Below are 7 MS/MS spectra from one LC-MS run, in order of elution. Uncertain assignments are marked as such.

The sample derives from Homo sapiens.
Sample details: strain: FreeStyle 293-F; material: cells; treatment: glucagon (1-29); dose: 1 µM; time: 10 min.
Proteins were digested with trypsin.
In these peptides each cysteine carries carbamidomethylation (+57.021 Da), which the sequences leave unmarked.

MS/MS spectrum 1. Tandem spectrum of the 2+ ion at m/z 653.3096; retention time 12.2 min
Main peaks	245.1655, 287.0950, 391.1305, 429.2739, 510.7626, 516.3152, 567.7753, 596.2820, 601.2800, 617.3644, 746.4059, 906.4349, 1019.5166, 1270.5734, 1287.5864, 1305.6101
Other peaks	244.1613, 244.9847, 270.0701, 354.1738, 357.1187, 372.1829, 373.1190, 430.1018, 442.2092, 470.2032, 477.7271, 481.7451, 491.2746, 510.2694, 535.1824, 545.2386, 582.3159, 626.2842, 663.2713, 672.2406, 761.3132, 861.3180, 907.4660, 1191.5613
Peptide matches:
1. NGDICETSGKPK, probability 0.99
Theoretical neutral mass: 1304.6031 Da
Share of listed intensity explained: 65%
Cleavages seen: 9 of 11
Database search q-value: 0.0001
Ion assignments:
244.1613 → y2
270.0701 → b3-NH3
287.0950 → b3
373.1190 → int. CET-H2O
391.1305 → int. CET
429.2739 → y4
510.2694 → y9(2+)
516.3152 → y5
567.7753 → y10(2+)
596.2820 → y11(2+)
617.3644 → y6
672.2406 → b6-NH3
746.4059 → y7
906.4349 → y8
1019.5166 → y9
1191.5613 → y11
1305.6101 → precursor

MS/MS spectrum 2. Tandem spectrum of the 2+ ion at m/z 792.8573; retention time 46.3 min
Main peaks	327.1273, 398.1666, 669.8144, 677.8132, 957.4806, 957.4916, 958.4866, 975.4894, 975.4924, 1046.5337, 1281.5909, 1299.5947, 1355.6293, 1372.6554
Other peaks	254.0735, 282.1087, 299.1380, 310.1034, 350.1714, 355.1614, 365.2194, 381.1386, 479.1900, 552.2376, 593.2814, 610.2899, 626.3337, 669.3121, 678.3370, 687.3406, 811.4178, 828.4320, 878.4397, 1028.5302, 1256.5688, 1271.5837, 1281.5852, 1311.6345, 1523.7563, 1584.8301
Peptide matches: unidentified

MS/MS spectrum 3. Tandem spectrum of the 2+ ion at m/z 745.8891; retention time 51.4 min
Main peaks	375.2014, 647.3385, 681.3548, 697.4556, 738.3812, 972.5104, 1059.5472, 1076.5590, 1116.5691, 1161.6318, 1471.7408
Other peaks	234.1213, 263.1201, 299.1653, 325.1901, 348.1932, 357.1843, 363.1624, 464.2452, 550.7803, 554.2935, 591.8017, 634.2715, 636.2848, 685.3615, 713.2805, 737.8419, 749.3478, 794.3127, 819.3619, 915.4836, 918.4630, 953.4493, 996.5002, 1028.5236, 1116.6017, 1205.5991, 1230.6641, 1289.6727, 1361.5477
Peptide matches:
1. NFLGSCDPQVILK, probability 0.90
Theoretical neutral mass: 1489.7599 Da
Share of listed intensity explained: 33%
Cleavages seen: 4 of 12
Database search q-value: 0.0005
Ion assignments:
234.1213 → a2
375.2014 → b3
697.4556 → y6
794.3127 → b7
972.5104 → y8
1059.5472 → y9
1116.5691 → y10

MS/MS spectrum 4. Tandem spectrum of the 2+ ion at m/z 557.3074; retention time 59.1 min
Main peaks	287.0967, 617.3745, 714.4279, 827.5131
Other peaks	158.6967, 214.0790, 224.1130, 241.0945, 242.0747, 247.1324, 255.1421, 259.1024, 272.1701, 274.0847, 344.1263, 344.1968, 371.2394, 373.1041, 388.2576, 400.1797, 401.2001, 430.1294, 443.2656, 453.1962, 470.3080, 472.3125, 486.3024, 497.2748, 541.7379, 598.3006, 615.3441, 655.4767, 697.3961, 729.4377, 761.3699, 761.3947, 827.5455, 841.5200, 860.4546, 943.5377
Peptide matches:
1. NGDIVRFHR, probability 0.80
2. another sequence or form, probability 0.20
Ion assignments:
259.1024 → a3
287.0967 → b3
400.1797 → b4
615.3441 → y4

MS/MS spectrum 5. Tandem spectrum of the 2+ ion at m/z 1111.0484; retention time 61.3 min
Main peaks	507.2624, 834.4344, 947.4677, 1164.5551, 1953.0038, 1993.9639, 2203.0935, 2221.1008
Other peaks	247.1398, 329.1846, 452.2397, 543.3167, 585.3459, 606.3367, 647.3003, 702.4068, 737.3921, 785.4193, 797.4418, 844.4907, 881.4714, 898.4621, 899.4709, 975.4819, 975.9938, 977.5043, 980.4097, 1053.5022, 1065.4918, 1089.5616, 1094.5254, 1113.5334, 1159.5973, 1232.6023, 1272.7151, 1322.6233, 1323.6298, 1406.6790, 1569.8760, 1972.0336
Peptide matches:
1. NIITTELNSATDNPMVFANR, probability 0.90
Theoretical neutral mass: 2220.0845 Da
Share of listed intensity explained: 51%
Cleavages seen: 7 of 19
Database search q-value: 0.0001
Ion assignments:
507.2624 → y4
543.3167 → b5
606.3367 → y5
834.4344 → y7
881.4714 → b8-H2O
899.4709 → b8
1164.5551 → y10
1322.6233 → y12
1323.6298 → y12 13C
1993.9639 → y18
2221.1008 → precursor

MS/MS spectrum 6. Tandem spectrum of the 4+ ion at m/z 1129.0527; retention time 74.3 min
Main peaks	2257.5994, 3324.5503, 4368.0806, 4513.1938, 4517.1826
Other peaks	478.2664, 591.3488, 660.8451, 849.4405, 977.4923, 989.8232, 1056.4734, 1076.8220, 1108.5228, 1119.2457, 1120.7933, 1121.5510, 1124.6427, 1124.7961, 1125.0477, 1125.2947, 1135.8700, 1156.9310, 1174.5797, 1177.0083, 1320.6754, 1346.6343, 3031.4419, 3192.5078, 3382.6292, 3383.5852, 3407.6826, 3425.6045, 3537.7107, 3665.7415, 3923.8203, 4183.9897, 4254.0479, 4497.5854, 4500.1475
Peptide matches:
1. QGVDADINGLRQVLDNLTMEKSDLEM[Oxidation]QYETLQEELM[Oxidation]ALK, probability 0.30
2. QGVDADINGLRQVLDNLTM[Oxidation]EKSDLEMQYETLQEELM[Oxidation]ALK, probability 0.30
3. another sequence or form, probability 0.40
Ion assignments (top candidate):
478.2664 → y4
591.3488 → y5
660.8451 → y11(2+)
849.4405 → y7
977.4923 → y8
1121.5510 → b11-H2O
1124.7961 → precursor-NH3(4+)
1125.0477 → precursor-NH3(4+) 13C
1125.2947 → precursor-NH3(4+) 13C2
1174.5797 → y10-NH3
1320.6754 → y11
1346.6343 → y22(2+)
4254.0479 → b37
4368.0806 → y38-NH3
4513.1938 → precursor

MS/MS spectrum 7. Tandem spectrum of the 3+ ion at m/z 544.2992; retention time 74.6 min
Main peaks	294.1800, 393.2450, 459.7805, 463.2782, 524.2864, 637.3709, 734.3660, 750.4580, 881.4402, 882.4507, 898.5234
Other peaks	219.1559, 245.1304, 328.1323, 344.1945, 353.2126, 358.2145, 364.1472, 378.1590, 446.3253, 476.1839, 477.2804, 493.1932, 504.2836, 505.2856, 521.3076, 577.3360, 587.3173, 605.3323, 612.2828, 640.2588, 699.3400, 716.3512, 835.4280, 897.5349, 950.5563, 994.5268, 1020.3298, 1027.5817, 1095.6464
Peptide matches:
1. KIDFTEFLLMVFK, probability 0.99
Theoretical neutral mass: 1629.8840 Da
Share of listed intensity explained: 65%
Cleavages seen: 8 of 12
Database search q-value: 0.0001
Ion assignments:
245.1304 → int. LM
294.1800 → y2
358.2145 → int. LLM
364.1472 → int. DFT
393.2450 → y3
493.1932 → int. DFTE
504.2836 → b4
505.2856 → int. FLLM
524.2864 → y4
577.3360 → a5
587.3173 → b5-H2O
605.3323 → b5
637.3709 → y5
716.3512 → b6-H2O
734.3660 → b6
750.4580 → y6
881.4402 → b7
897.5349 → y7
994.5268 → b8